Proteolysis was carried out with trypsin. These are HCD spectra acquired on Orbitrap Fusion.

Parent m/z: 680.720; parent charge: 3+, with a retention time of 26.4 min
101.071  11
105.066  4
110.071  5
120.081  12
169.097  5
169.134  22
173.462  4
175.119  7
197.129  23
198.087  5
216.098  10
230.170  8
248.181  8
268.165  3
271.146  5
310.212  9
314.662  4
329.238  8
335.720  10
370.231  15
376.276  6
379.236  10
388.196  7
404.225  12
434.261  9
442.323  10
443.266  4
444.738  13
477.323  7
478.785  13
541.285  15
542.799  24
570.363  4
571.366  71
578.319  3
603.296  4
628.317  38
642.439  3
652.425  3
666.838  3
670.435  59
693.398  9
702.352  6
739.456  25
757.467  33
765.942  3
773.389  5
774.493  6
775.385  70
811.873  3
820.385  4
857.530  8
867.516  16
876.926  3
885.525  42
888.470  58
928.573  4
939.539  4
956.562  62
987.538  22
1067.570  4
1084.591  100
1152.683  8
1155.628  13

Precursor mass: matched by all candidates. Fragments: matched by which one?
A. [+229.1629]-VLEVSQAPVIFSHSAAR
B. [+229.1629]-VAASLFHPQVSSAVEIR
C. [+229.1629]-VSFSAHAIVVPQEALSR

Pick A, [+229.1629]-VLEVSQAPVIFSHSAAR.

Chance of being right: 99%
Peak labels: 175.119 y1, 404.225 y4, 541.285 y5, 271.146 y5^2, 628.317 y6, 314.662 y6^2, 775.385 y7, 388.196 y7^2, 888.470 y8, 444.738 y8^2, 987.538 y9, 1084.591 y10, 542.799 y10^2, 1155.628 y11, 578.319 y11^2, 329.238 b1, 442.323 b2, 571.366 b3, 670.435 b4, 757.467 b5, 885.525 b6, 956.562 b7, 1152.683 b9, 1067.570 y10-NH3, 652.425 b4-H2O, 739.456 b5-H2O, 867.516 b6-H2O, 939.539 b7-NH3, 642.439 a4, 857.530 a6, 928.573 a7, 169.097 int. AP, 169.134 int. PV-CO, 197.129 int. PV, 198.087 int. SQ-H2O, 216.098 int. SQ, 268.165 int. APV, 310.212 int. PVI, 101.071 Imm-Q, 110.071 Imm-H, 120.081 Imm-F, 230.170 whole tag